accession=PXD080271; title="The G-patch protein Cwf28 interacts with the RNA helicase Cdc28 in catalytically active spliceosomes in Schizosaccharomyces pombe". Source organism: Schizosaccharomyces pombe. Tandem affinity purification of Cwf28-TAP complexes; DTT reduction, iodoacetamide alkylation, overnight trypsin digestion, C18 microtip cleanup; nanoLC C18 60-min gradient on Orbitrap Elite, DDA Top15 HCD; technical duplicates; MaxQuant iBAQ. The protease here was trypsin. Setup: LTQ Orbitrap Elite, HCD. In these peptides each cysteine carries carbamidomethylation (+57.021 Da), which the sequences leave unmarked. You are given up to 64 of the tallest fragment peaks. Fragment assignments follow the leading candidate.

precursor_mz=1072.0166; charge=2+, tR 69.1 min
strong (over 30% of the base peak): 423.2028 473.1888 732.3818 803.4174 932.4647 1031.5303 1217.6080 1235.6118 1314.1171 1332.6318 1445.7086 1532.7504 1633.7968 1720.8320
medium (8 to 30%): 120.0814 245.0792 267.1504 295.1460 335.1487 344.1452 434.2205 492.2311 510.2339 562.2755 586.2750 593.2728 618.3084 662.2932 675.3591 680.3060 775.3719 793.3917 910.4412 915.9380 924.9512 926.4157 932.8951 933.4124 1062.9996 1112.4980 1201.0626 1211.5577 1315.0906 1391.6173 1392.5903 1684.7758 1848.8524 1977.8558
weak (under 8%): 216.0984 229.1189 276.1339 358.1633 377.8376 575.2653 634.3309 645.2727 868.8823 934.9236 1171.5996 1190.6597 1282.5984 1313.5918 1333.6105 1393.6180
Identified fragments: y(2) +CR at 335.1487 | y(3) +V at 434.2205 | y(4) +Q at 562.2755 | y(5) +L at 675.3591 | y(6) +G at 732.3818 | y(7) +A at 803.4174 | y(8) +E at 932.4647 | y(9) +V at 1031.5303 | y(10) +W at 1217.6080 | y(11) +D at 1332.6318 | y(12) +I at 1445.7086 | y(13) +S at 1532.7504 | y(14) +T at 1633.7968 | y(15) +S at 1720.8320 | y(16)^2 +Q at 924.9512 | b(2) +FF at 295.1460 | b(3) +Q at 423.2028 | b(4) +S at 510.2339 | b(8) at 926.4157 | b(9) +W at 1112.4980 | b(10) +V at 1211.5577 | y(16)-H2O^2 at 915.9380 | b(5)-H2O at 593.2728 | b(6)-H2O at 680.3060 | b(7)-H2O at 793.3917 | a(2) at 267.1504 | precursor-H2O^2 at 1062.9996 | internal QS at 216.0984 | internal ID at 229.1189 | internal FQ at 276.1339 | immonium F at 120.0814
Best match: FFQSTSIDWVEAGLQVCR, very strong, 99%
Chemical formula: C96H143N25O29S
Theoretical neutral mass: 2142.0204 Da
Precursor error: -0.8 ppm
Share of listed intensity explained: 65%
Cleavages seen: 15 of 17
Organism: Schizosaccharomyces pombe